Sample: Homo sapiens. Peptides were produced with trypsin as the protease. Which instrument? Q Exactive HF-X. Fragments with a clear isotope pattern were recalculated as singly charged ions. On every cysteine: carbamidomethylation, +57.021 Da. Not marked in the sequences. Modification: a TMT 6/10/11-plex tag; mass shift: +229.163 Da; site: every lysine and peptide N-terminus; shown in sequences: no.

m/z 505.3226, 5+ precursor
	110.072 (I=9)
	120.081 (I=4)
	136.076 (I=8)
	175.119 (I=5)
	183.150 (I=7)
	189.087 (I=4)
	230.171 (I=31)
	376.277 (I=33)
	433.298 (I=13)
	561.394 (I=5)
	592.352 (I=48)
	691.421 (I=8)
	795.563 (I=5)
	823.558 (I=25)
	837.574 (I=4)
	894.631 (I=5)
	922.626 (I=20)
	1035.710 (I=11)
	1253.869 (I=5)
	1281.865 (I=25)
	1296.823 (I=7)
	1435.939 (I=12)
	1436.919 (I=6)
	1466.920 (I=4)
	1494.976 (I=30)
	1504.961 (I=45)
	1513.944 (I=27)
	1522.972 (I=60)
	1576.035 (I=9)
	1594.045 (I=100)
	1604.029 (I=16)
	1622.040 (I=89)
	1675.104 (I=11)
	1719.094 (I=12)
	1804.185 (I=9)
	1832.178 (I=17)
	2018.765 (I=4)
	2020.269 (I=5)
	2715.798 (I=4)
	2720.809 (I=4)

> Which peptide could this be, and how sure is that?
IKHSKPGSVPLVSEK
Confidence: secure, 99%

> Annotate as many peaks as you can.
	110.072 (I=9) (imm(H))
	120.081 (I=4) (n/a)
	136.076 (I=8) (n/a)
	175.119 (I=5) (n/a)
	183.150 (I=7) (n/a)
	189.087 (I=4) (n/a)
	230.171 (I=31) (cleaved tag)
	376.277 (I=33) (y1)
	433.298 (I=13) (n/a)
	561.394 (I=5) (n/a)
	592.352 (I=48) (y3)
	691.421 (I=8) (y4)
	795.563 (I=5) (n/a)
	823.558 (I=25) (n/a)
	837.574 (I=4) (b3)
	894.631 (I=5) (n/a)
	922.626 (I=20) (n/a)
	1035.710 (I=11) (n/a)
	1253.869 (I=5) (a5)
	1281.865 (I=25) (b5)
	1296.823 (I=7) (n/a)
	1435.939 (I=12) (b7)
	1436.919 (I=6) (n/a)
	1466.920 (I=4) (n/a)
	1494.976 (I=30) (a8)
	1504.961 (I=45) (b8-H2O)
	1513.944 (I=27) (n/a)
	1522.972 (I=60) (b8)
	1576.035 (I=9) (n/a)
	1594.045 (I=100) (a9)
	1604.029 (I=16) (b9-H2O)
	1622.040 (I=89) (b9)
	1675.104 (I=11) (n/a)
	1719.094 (I=12) (b10)
	1804.185 (I=9) (a11)
	1832.178 (I=17) (b11)
	2018.765 (I=4) (n/a)
	2020.269 (I=5) (n/a)
	2715.798 (I=4) (n/a)
	2720.809 (I=4) (n/a)